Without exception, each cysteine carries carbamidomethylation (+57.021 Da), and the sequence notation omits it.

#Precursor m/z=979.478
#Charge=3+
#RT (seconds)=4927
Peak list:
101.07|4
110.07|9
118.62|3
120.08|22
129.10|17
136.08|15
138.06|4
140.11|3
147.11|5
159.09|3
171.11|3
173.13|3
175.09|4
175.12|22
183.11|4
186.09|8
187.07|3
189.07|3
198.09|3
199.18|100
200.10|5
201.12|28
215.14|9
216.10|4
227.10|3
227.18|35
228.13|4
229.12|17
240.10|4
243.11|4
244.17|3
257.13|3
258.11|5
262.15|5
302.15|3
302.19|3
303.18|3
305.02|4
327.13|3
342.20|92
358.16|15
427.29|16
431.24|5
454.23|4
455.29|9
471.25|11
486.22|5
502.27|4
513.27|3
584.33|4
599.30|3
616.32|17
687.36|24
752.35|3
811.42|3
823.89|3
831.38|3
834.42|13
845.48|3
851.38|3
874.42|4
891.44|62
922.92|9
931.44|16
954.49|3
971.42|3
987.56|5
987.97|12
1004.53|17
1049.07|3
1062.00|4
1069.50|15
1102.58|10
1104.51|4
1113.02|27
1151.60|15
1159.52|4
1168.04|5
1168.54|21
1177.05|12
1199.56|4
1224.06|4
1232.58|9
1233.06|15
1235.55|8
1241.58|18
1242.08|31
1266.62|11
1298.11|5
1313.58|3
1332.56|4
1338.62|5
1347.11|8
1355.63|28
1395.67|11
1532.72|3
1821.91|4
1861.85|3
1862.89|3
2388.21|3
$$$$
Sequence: LIDIEQSYINTNHEDFIGFANAQQR (99%)
Modifications: none
Calculated mass: 2935.4100 Da
Protein: Dynamin-2 (DNM2, P50570)
Protein positions: 478-502
Precursor neutral mass: 2935.412 Da
Order not fixed by the main ion series: none
Fragment assignments: 101.07 immonium Q; 110.07 immonium H; 120.08 immonium F; 136.08 immonium Y; 171.11 internal IG; 175.12 y1; 186.09 internal AN; 198.09 internal QS-H2O; 199.18 a2; 200.10 internal AQ; 201.12 internal ID-CO; 216.10 internal QS; 227.18 b2; 228.13 internal IN; 229.12 internal ID; 240.10 internal EQ-H2O; 257.13 internal QQ; 258.11 internal EQ; 303.18 y2; 342.20 b3; 358.16 internal DIE; 427.29 a4; 431.24 y3; 455.29 b4; 471.25 internal IDIE; 486.22 internal DIEQ; 502.27 y4; 584.33 b5; 616.32 y5; 687.36 y6; 823.89 y14^2+; 834.42 y7; 874.42 y15^2+; 891.44 y8; 922.92 y16-NH3^2+; 931.44 y16^2+; 987.97 y17^2+; 1004.53 y9; 1069.50 y18^2+; 1104.51 y19-NH3^2+; 1113.02 y19^2+; 1151.60 y10; 1168.04 y20-H2O^2+; 1168.54 y20-NH3^2+; 1177.05 y20^2+; 1233.06 y21-NH3^2+; 1241.58 y21^2+; 1242.08 y21^2+ 13C; 1266.62 y11; 1298.11 y22^2+; 1347.11 y23-NH3^2+; 1355.63 y23^2+; 1395.67 y12; 1532.72 y13; 1861.85 y16

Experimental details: This one is from Homo sapiens. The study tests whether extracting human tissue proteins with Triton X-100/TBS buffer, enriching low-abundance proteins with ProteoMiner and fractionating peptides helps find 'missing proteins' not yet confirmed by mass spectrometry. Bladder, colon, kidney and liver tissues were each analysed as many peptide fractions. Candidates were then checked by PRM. Sample conditions: material: kidney tissue; method: LC-MS/MS, Q Exactive HF. Acquired with HCD fragmentation.